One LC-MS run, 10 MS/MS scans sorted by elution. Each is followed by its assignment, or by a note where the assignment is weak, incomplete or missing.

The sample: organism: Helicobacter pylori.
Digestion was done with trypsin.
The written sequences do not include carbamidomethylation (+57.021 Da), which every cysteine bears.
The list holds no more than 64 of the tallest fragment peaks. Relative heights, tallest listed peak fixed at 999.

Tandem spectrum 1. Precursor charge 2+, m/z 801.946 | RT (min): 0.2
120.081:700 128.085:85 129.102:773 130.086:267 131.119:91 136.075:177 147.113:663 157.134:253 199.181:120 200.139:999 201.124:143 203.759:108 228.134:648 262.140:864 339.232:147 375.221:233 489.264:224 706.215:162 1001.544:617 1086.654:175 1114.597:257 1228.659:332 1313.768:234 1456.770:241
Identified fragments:
147.113,y1
262.140,y2
375.221,y3
489.264,y4
1001.544,b9
1114.597,b10
1228.659,b11
1456.770,b13
129.102,y1-H2O
130.086,y1-NH3
157.134,a2
200.139,internal-IN-CO
228.134,internal-IN
120.081,Imm-F
Plausible peptides:
- ALFLDRDGIINIDK: 0.90
Chemical formula: C72H119N19O22; Organism: Helicobacter pylori; Order not shown by the fragments: A1-I9

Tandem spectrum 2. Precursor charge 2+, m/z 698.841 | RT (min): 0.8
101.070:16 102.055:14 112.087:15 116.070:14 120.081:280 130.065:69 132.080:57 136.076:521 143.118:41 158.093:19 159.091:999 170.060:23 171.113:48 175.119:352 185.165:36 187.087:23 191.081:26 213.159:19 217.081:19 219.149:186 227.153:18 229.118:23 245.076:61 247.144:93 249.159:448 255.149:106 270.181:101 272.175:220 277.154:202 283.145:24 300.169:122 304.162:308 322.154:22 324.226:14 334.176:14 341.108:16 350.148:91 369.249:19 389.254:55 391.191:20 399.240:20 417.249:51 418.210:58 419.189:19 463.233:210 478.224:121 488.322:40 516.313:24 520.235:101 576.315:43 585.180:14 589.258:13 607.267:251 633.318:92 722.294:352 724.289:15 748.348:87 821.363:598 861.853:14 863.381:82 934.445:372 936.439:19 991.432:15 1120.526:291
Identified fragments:
175.119,y1
391.191,y3
478.224,y4
607.267,y5
722.294,y6
821.363,y7
934.445,y8
1120.526,y9
277.154,b2
463.233,b3
576.315,b4
158.093,y1-NH3
589.258,y5-H2O
249.159,a2
185.165,internal-LV-CO
213.159,internal-LV
217.081,internal-ES
245.076,internal-DE
272.175,internal-WL-CO
300.169,internal-WL
322.154,internal-YW-CO
350.148,internal-YW
399.240,internal-WLV
102.055,Imm-E
112.087,Imm-R-NH3
136.076,Imm-Y
159.091,Imm-W
Plausible peptides:
- LYWLVDESTDR: 0.99
Chemical formula: C63H93N15O21; Order not shown by the fragments: L1-Y2, T9-D10
Apparently also in the isolation window: FVGLVIDEDNQDDLTDER, 3+, precursor 698.33. Ions: b2 247.144, b3 304.162, b4 417.249, y3 419.189, b5 516.313, y4 520.235, y5 633.318, y6 748.348, y7 863.381, y8 991.432

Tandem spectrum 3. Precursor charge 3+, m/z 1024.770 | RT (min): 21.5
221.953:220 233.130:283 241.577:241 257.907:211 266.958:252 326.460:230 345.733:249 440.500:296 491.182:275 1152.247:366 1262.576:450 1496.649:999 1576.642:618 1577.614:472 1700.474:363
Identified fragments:
1576.642,y13
1262.576,b10
1496.649,b12
491.182,internal-PYDD
Plausible peptides:
- ATWQNDRDQFYAPYDDAFQDDSEFK: 0.60
- other: 0.40

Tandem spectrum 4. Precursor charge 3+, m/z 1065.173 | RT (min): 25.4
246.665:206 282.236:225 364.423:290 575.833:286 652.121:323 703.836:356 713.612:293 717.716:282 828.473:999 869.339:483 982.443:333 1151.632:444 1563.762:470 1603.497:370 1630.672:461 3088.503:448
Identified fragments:
828.473,y7
1563.762,y14
869.339,b7
982.443,b8
1630.672,b15
Plausible peptides:
- EDHCDVLINSAGYGVFGSVEDTPIDEVKK: 0.60
- other: 0.40

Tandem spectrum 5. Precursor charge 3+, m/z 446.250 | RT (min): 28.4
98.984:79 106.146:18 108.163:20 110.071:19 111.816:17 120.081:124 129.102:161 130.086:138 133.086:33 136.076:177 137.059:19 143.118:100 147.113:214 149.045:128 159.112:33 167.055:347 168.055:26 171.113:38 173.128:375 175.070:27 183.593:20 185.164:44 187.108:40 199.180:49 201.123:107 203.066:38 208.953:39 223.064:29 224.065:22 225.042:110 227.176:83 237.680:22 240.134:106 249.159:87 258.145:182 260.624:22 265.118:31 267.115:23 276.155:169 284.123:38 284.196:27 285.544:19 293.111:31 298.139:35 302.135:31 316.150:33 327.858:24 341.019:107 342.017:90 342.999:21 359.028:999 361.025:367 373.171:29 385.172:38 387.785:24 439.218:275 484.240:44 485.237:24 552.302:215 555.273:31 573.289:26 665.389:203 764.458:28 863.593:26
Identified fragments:
147.113,y1
276.155,y2
439.218,y3
552.302,y4
665.389,y5
764.458,y6
201.123,b2
316.150,b3
573.289,b6
129.102,y1-H2O
130.086,y1-NH3
258.145,y2-H2O
298.139,b3-H2O
385.172,b4-H2O
484.240,b5-H2O
555.273,b6-H2O
173.128,a2
284.123,internal-DSV-H2O
284.196,internal-AVL
302.135,internal-DSV
373.171,internal-DSVA
136.076,Imm-Y
485.237,b5-H2O 13C
Plausible peptides:
- SLDSVAVLLYEK: 0.99
Chemical formula: C61H101N13O20; Order not shown by the fragments: S1-L2, S4-A6

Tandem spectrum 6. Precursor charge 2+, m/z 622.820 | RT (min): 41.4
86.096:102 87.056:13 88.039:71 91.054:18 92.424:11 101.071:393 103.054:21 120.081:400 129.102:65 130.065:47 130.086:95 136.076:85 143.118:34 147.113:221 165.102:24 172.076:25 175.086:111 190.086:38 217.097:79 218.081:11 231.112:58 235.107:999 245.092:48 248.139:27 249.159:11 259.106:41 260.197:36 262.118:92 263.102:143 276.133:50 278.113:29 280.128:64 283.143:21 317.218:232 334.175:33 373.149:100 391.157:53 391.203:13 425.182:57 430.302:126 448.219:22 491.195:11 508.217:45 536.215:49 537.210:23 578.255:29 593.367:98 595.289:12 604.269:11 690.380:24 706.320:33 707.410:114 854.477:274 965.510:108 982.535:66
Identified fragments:
147.113,y1
260.197,y2
317.218,y3
430.302,y4
593.367,y5
707.410,y6
854.477,y7
982.535,y8
263.102,b2
391.157,b3
129.102,y1-H2O
130.086,y1-NH3
690.380,y6-NH3
965.510,y8-NH3
245.092,b2-H2O
373.149,b3-H2O
88.039,a1
235.107,a2
248.139,internal-FQ-CO
262.118,internal-FN
276.133,internal-FQ
278.113,internal-NY
334.175,internal-YLG
391.203,internal-NYL
425.182,internal-FNY
448.219,internal-NYLG
86.096,Imm-L/I
87.056,Imm-N
101.071,Imm-Q
120.081,Imm-F
136.076,Imm-Y
Plausible peptides:
- DFQFNYLGIK: 0.99
Chemical formula: C60H85N13O16; Organism: Helicobacter pylori; Order not shown by the fragments: D1-F2

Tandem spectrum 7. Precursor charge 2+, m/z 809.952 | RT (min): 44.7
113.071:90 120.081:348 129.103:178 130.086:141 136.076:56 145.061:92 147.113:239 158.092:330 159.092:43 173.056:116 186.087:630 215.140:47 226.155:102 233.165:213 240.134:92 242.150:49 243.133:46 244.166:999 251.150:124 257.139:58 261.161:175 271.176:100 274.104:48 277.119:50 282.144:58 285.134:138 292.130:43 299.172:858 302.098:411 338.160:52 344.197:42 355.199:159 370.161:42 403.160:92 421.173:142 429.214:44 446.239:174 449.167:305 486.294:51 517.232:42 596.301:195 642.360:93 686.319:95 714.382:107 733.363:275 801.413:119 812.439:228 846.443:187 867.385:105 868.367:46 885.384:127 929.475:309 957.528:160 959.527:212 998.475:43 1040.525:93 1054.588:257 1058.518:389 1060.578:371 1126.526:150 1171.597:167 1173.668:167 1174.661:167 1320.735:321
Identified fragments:
147.113,y1
596.301,y5
733.363,y6
846.443,y7
959.527,y8
1060.578,y9
1173.668,y10
1320.735,y11
186.087,b2
299.172,b3
446.239,b4
129.103,y1-H2O
130.086,y1-NH3
282.144,b3-NH3
429.214,b4-NH3
642.360,b6-H2O
158.092,a2
271.176,a3
215.140,internal-IT
233.165,internal-IF-CO
251.150,internal-LH
261.161,internal-IF
120.081,Imm-F
136.076,Imm-Y
159.092,a2 13C
1174.661,y10 13C
Plausible peptides:
- NAIFITLLHSYAQK: 0.99
Chemical formula: C76H119N19O20; Organism: Helicobacter pylori; Order not shown by the fragments: N1-A2, S10-Q13

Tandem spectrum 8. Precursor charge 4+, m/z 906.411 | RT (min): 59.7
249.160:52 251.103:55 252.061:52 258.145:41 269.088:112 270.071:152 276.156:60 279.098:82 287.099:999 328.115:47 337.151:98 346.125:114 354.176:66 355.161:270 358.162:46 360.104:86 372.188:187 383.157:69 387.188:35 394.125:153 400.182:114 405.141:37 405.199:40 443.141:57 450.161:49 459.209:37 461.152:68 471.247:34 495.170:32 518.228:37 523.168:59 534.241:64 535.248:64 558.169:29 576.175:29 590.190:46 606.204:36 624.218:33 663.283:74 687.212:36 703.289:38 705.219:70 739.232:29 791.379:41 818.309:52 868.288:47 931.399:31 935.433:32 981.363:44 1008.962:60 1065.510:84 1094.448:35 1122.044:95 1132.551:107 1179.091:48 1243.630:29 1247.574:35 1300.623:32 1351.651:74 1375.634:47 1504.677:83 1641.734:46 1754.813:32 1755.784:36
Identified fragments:
276.156,y2
405.199,y3
534.241,y4
663.283,y5
791.379,y6
1132.551,y9
1247.574,y10
1375.634,y11
1504.677,y12
1641.734,y13
1754.813,y14
935.433,y15++
1008.962,y16++
1065.510,y17++
1122.044,y18++
1300.623,y21++
287.099,b3
400.182,b4
258.145,y2-H2O
387.188,y3-H2O
269.088,b3-H2O
270.071,b3-NH3
383.157,b4-NH3
372.188,a4
251.103,internal-YD-CO
279.098,internal-YD
328.115,internal-DET-H2O
346.125,internal-DET
358.162,internal-DEI
360.104,internal-DDE
394.125,internal-YDD
459.209,internal-TDEI
461.152,internal-DDET
471.247,internal-DEIL
523.168,internal-YDDE
Plausible peptides:
- GNDIYDDETDEILLFDLHEQDNLNKEEEEK: 0.99
Chemical formula: C154H232N38O63; Organism: Helicobacter pylori; Order not shown by the fragments: G1-D3, Y5-T9, D10-I12, N22-N24, E29-K30

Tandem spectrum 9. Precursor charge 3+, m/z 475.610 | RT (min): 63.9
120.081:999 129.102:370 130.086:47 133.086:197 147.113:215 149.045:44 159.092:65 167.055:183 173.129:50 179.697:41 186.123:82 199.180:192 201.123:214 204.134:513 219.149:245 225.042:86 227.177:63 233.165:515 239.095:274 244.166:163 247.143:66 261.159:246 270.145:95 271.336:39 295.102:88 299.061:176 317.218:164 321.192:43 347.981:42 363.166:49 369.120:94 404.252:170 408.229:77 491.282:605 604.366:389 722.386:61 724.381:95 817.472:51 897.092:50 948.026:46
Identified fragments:
147.113,y1
204.134,y2
317.218,y3
404.252,y4
491.282,y5
604.366,y6
817.472,y9
261.159,b2
408.229,b3
722.386,b7
129.102,y1-H2O
130.086,y1-NH3
186.123,y2-H2O
233.165,a2
173.129,internal-VT-CO
201.123,internal-VT
219.149,internal-FV-CO
247.143,internal-FV
120.081,Imm-F
Plausible peptides:
- FIFVTGGVLSSLGK: 0.99
Chemical formula: C68H109N15O18; Organism: Helicobacter pylori; Order not shown by the fragments: F1-I2, V4-T5

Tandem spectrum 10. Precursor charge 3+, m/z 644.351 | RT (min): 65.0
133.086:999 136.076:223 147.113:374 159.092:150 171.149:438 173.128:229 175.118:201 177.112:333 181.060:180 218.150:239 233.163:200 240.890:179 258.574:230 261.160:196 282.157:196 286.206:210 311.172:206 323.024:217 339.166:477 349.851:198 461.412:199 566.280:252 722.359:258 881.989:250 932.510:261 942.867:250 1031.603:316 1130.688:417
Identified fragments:
147.113,y1
218.150,y2
1031.603,y9
339.166,b3
311.172,a3
136.076,Imm-Y
Plausible peptides:
- [Gln->pyro-Glu]-QNLSDFIVVGRPIYQAK: 0.90
Chemical formula: C89H139N23O25; Organism: Helicobacter pylori; Order not shown by the fragments: Q1-L3, S4-V8, V9-Q15